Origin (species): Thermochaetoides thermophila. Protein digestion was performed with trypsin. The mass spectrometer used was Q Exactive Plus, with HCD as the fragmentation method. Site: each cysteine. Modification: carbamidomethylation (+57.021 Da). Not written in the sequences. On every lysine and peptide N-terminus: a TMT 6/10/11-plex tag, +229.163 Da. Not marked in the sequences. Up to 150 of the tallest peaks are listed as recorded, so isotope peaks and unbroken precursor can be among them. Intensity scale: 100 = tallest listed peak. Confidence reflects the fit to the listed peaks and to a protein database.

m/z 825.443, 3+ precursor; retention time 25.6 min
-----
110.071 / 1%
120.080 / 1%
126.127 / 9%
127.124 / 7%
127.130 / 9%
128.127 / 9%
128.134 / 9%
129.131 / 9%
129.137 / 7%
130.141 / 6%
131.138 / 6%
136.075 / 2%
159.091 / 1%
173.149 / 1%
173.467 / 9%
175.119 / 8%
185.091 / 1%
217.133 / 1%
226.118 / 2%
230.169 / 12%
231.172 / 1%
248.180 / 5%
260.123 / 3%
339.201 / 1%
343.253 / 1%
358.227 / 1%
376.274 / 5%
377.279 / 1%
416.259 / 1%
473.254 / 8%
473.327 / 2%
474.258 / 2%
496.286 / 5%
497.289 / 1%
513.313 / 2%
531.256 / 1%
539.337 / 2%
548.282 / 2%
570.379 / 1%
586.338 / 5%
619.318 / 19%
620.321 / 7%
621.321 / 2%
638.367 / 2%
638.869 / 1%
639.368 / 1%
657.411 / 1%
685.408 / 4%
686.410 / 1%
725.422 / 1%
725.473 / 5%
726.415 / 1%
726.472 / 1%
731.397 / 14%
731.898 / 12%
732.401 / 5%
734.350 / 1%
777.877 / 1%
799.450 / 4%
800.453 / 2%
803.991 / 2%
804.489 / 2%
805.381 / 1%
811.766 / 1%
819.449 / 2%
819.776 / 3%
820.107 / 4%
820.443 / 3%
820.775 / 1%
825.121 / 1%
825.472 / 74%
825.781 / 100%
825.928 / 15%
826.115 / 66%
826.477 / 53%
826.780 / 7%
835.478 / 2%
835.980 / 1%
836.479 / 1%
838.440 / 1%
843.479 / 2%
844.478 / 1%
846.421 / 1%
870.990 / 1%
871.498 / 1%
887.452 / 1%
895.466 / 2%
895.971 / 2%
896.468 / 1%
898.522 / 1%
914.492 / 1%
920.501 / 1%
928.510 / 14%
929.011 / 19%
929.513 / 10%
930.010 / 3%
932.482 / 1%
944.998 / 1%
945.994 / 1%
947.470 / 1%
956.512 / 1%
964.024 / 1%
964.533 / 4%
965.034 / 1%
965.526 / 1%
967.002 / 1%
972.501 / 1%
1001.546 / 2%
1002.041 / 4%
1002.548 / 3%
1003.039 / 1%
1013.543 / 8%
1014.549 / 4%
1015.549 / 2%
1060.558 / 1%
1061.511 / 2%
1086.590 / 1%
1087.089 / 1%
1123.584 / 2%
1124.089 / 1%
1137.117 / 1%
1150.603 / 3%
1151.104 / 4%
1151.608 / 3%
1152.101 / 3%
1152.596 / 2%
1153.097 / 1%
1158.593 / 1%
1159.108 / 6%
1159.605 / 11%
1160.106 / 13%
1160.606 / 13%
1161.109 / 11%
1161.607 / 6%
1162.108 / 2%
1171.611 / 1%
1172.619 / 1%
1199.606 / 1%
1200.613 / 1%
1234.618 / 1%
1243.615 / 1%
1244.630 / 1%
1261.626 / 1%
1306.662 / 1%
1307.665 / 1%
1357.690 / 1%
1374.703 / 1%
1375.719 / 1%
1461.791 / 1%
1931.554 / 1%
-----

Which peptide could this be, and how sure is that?
GADLVNVDGELKADAPFER (near certain)

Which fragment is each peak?
- 120.080: imm. F
- 126.127: tag reporter
- 127.124: tag reporter
- 127.130: tag reporter
- 128.127: tag reporter
- 128.134: tag reporter
- 129.131: tag reporter
- 129.137: tag reporter
- 130.141: tag reporter
- 131.138: tag reporter
- 175.119: y1
- 226.118: y3++
- 230.169: intact tag
- 231.172: intact tag M+1
- 358.227: b2
- 473.254: b3
- 474.258: b3 M+1
- 531.256: y4-NH3
- 548.282: y4
- 586.338: b4
- 619.318: y5
- 620.321: y5 M+1
- 621.321: y5 M+2
- 638.367: y9++
- 638.869: y9++ M+1
- 639.368: y9++ M+2
- 657.411: a5
- 685.408: b5
- 686.410: b5 M+1
- 731.397: y11++
- 731.898: y11++ M+1
- 732.401: y11++ M+2
- 734.350: y6
- 799.450: b6
- 800.453: b6 M+1
- 805.381: y7
- 819.449: precursor-H2O+++
- 819.776: precursor-H2O+++ M+1
- 820.107: precursor-H2O+++ M+2
- 820.443: precursor-H2O+++ M+3
- 835.478: b12++
- 835.980: b12++ M+1
- 836.479: b12++ M+2
- 838.440: y13++
- 870.990: b13++
- 871.498: b13++ M+1
- 895.466: y14++
- 895.971: y14++ M+1
- 896.468: y14++ M+2
- 898.522: b7
- 928.510: b14++
- 929.011: b14++ M+1
- 929.513: b14++ M+2
- 930.010: b14++ M+3
- 944.998: y15++
- 964.024: b15++
- 1001.546: y16++
- 1002.041: y16++ M+1
- 1002.548: y16++ M+2
- 1013.543: b8
- 1014.549: b8 M+1
- 1015.549: b8 M+2
- 1150.603: b18++
- 1151.104: b18++ M+1
- 1151.608: b18++ M+2
- 1152.101: b18++ M+3
- 1171.611: a10
- 1172.619: a10 M+1
- 1199.606: b10
- 1200.613: b10 M+1
- 1461.791: y11

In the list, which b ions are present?
b2, b3, b4, b5, b6, b7, b8, b10, b12, b13, b14, b15 and b18.

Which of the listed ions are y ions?
y1, y3, y4, y5, y6, y7, y9, y11, y13, y14, y15 and y16.

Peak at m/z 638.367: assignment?
The ion observed at m/z 638.367 is y9++. It represents the last 9 residues (LKADAPFER), charge 2+.